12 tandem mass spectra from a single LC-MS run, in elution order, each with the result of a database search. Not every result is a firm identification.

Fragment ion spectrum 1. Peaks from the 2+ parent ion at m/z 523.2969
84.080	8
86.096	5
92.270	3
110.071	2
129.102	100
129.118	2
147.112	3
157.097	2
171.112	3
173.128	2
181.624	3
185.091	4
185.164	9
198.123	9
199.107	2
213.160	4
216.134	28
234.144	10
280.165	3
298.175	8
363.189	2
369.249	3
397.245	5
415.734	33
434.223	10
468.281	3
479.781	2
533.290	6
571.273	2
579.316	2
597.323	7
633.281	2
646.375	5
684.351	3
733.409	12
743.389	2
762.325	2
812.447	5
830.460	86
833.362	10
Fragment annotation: 147.112 y1; 234.144 y2; 363.189 y3; 434.223 y4; 533.290 y5; 646.375 y6; 733.409 y7; 830.460 y8; 415.734 y8²⁺; 479.781 y9²⁺; 216.134 b2; 812.447 b8; 129.102 y1-H2O; 198.123 b2-H2O; 199.107 b2-NH3; 298.175 b6-NH3²⁺; 157.097 int. PS-CO; 171.112 int. VA; 185.091 int. PS; 185.164 int. LV-CO; 213.160 int. LV; 397.245 int. PSLV; 468.281 int. PSLVA; 597.323 int. PSLVAE; 84.080 imm K-NH3; 86.096 imm L/I
Sequence: SKPSLVAESK
How sure: high
Elemental formula: C45H80N12O16 | Error: -2.2 ppm | Cleavages seen: 9 of 9

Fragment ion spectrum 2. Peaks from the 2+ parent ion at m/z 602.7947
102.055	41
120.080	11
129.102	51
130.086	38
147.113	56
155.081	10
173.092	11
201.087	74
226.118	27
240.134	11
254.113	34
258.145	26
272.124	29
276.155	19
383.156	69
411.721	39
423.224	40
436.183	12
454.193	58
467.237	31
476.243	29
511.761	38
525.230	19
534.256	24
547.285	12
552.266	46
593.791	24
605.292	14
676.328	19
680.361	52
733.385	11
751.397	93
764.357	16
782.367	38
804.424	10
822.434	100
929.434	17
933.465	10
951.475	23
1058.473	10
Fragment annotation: no ion series assigned
Sequence: not identified

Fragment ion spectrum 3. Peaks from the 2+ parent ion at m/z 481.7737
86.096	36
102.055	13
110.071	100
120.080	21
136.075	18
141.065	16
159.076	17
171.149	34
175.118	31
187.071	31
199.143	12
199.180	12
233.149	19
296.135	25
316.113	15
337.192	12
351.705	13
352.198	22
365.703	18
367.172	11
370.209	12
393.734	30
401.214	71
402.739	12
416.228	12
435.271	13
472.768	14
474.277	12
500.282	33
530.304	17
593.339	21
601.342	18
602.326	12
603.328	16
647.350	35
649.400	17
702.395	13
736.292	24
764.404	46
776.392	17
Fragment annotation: 233.149 y2; 370.209 y3; 402.739 y7²⁺; 159.076 b2; 296.135 b3; 367.172 b4; 593.339 b6; 365.703 b7²⁺; 416.228 b8²⁺; 352.198 y3-H2O; 649.400 y6-H2O; 393.734 y7-H2O²⁺; 141.065 b2-H2O; 472.768 parent-H2O²⁺; 435.271 int. HALL; 86.096 imm L/I; 110.071 imm H
Sequence: TGHALLHTL
How sure: high
Elemental formula: C43H71N13O12 | Error: -1.7 ppm | Cleavages seen: 6 of 8

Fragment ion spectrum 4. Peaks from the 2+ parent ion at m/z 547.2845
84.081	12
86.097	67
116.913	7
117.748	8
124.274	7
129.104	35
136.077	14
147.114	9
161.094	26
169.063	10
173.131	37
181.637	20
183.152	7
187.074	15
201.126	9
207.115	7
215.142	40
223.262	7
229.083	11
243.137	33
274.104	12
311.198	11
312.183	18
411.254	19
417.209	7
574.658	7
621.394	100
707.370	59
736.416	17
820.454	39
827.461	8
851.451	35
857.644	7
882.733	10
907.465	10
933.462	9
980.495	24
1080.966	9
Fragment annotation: 312.183 y2; 411.254 y3; 621.394 y5; 311.198 y5²⁺; 736.416 y6; 851.451 y7; 980.495 y8; 243.137 b2; 215.142 a2; 86.097 imm L/I
Sequence: LEDDPIVHR
How sure: high
Elemental formula: C47H76N14O16 | Error: -1.8 ppm | Cleavages seen: 6 of 8

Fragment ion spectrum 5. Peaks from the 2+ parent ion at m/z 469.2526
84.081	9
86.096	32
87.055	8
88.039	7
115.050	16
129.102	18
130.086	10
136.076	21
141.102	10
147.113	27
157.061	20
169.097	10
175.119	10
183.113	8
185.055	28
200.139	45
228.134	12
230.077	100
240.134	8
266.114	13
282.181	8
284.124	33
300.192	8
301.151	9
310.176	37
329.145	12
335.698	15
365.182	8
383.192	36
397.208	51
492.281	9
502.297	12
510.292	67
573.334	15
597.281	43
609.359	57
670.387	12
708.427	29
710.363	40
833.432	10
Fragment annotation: 147.113 y1; 310.176 y2; 397.208 y3; 510.292 y4; 609.359 y5; 708.427 y6; 230.077 b2; 329.145 b3; 129.102 y1-H2O; 130.086 y1-NH3; 492.281 y4-H2O; 87.055 a1; 301.151 a3; 282.181 int. VLS-H2O; 300.192 int. VLS; 84.081 imm K-NH3; 86.096 imm L/I; 136.076 imm Y
Sequence: NN(+0.98)VVLSYK
How sure: medium
Close rivals: N(+0.98)NVVLSYK [very low]
These differ only in where the modification sits.

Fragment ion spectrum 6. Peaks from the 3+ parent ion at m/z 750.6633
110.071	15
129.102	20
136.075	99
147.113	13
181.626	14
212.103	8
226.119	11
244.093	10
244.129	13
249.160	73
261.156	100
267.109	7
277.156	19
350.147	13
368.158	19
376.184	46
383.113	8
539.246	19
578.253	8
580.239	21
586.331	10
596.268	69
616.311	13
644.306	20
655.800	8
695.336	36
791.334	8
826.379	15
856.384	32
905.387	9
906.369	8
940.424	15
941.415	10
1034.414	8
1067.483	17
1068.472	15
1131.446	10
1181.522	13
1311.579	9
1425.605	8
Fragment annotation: 147.113 y1; 261.156 y2; 376.184 y3; 539.246 y4; 596.268 y5; 695.336 y6; 826.379 y7; 940.424 y8; 277.156 b2; 644.306 b5; 856.384 b7; 1067.483 b9; 1181.522 b10; 129.102 y1-H2O; 244.129 y2-NH3; 249.160 a2; 616.311 a5; 212.103 int. PN; 244.093 int. NE; 267.109 int. EH; 350.147 int. HPD; 368.158 int. TEH; 110.071 imm H; 136.075 imm Y
Sequence: YLTEHPDPNNENMVGYN(+0.98)NK
How sure: fairly high
Elemental formula: C96H140N26O35S | Error: -0.6 ppm | Cleavages seen: 13 of 18

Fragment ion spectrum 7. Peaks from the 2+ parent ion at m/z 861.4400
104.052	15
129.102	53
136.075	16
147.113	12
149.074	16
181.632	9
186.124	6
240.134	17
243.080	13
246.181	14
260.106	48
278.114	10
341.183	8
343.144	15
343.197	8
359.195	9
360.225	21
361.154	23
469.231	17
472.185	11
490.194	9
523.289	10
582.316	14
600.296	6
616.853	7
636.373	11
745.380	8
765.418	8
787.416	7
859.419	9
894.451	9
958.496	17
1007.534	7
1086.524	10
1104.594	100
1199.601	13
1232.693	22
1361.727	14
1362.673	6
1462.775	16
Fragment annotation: 147.113 y1; 246.181 y2; 360.225 y3; 523.289 y4; 636.373 y5; 765.418 y6; 894.451 y7; 1007.534 y8; 1104.594 y9; 1232.693 y10; 616.853 y10²⁺; 1361.727 y11; 1462.775 y12; 260.106 b2; 361.154 b3; 490.194 b4; 1086.524 b9; 1199.601 b10; 600.296 b10²⁺; 1362.673 b11; 129.102 y1-H2O; 343.197 y3-NH3; 787.416 y13-NH3²⁺; 243.080 b2-NH3; 343.144 b3-H2O; 472.185 b4-H2O; 278.114 int. YN; 341.183 int. TEK-H2O; 359.195 int. TEK; 469.231 int. PLEE; 582.316 int. PLEEL; 745.380 int. PLEELY; 104.052 imm M; 136.075 imm Y
Sequence: MQTEKPLEELYNVK
How sure: high
Elemental formula: C76H124N18O25S | Error: -3.0 ppm | Cleavages seen: 12 of 13

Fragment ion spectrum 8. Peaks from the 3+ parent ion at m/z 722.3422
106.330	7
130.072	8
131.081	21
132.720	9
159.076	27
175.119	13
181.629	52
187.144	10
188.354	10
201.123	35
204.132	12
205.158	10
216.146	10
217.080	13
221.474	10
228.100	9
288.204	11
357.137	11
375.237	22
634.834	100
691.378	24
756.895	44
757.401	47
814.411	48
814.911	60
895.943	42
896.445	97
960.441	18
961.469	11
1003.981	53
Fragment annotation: 175.119 y1; 375.237 y3; 634.834 y11²⁺; 691.378 y12²⁺; 756.895 y13²⁺; 814.411 y14²⁺; 895.943 y15²⁺; 1003.981 y17²⁺; 159.076 b2; 228.100 b3-H2O; 357.137 b4-H2O; 131.081 a2; 201.123 int. TV; 217.080 int. SE; 757.401 y13²⁺ 13C; 814.911 y14²⁺ 13C
Sequence: SASEYDMIPIRPGEEDTVR
How sure: fairly high
Elemental formula: C91H145N25O34S | Error: -2.7 ppm | Cleavages seen: 8 of 18

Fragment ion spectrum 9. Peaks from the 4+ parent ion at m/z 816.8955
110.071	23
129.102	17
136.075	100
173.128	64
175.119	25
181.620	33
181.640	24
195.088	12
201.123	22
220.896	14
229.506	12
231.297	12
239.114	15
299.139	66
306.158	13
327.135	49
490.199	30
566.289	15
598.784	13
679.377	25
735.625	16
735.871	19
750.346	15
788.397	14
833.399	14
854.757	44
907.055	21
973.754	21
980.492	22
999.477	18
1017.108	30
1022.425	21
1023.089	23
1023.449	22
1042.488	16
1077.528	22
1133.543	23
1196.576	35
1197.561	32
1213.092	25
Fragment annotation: 175.119 y1; 566.289 y4; 679.377 y5; 1196.576 y10; 598.784 y10²⁺; 1133.543 y19²⁺; 327.135 b2; 490.199 b3; 999.477 b8; 833.399 y7-H2O; 299.139 a2; 195.088 int. HG; 239.114 int. TH; 110.071 imm H; 136.075 imm Y
Sequence: YYYITHGTIATYNEHLKPTM(+15.99)GDIDLYR
How sure: fairly high
Elemental formula: C149H218N36O45S | Error: -2.1 ppm | Cleavages seen: 7 of 26

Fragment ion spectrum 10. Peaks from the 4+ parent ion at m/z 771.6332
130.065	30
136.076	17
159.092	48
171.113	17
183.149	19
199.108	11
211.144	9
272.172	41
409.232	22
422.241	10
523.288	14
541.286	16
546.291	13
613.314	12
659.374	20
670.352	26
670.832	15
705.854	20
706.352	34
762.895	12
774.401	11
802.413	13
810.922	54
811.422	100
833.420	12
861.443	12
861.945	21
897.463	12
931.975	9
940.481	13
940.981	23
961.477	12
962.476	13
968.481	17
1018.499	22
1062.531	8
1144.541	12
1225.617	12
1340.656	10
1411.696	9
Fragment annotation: no ion series assigned
Sequence: no peptide assigned

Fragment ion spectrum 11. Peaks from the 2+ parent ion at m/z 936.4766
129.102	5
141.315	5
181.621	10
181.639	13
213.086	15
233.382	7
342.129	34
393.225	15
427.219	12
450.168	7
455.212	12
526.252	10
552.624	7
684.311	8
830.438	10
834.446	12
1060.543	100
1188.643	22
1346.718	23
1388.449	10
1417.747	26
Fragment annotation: 393.225 y3; 834.446 y8; 1060.543 y10; 1188.643 y11; 1346.718 y13; 1417.747 y14; 830.438 y16²⁺; 213.086 b2; 342.129 b3; 455.212 b4; 526.252 b5; 684.311 b7; 427.219 a4
Sequence: PDEIAGTKPEGIGVDFAR
How sure: fairly high
Elemental formula: C82H130N22O28 | Error: -2.1 ppm | Cleavages seen: 8 of 17

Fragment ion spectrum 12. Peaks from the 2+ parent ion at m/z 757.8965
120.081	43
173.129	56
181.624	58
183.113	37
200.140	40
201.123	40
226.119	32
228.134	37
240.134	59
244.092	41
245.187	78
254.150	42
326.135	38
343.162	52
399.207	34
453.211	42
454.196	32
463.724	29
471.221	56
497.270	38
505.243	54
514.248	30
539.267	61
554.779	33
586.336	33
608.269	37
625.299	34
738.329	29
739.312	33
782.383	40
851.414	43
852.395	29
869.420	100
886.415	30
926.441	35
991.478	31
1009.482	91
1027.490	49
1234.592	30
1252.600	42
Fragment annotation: 245.187 y2; 228.134 b2; 343.162 b3; 471.221 b4; 625.299 b6; 869.420 b8; 926.441 b9; 1027.490 b10; 326.135 b3-NH3; 453.211 b4-H2O; 454.196 b4-NH3; 608.269 b6-NH3; 738.329 b7-H2O; 739.312 b7-NH3; 851.414 b8-H2O; 852.395 b8-NH3; 1009.482 b10-H2O; 1252.600 b13-H2O; 200.140 a2; 173.129 int. TV-CO; 183.113 int. TV-H2O; 201.123 int. TV; 226.119 int. QP; 244.092 int. DQ; 399.207 int. PGMI
Sequence: QVDQPGMIGTVGSIL
How sure: high
Elemental formula: C65H111N17O22S | Error: -1.7 ppm | Cleavages seen: 8 of 14

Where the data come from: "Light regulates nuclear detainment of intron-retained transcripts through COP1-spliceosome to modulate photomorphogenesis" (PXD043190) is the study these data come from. Source organism: Arabidopsis thaliana. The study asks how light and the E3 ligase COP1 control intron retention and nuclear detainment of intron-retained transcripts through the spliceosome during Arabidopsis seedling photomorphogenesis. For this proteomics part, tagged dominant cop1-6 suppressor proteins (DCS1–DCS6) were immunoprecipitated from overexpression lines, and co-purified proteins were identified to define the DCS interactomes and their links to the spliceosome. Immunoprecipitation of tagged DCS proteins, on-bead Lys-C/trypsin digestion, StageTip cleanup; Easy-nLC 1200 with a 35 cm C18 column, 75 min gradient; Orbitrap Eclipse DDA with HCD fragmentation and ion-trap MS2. Sample details: genotype: DCS3 overexpression (HA tag); treatment: immunoprecipitation bait DCS3 (HA tag). Proteolysis was carried out with trypsin. The data were collected using HCD fragmentation.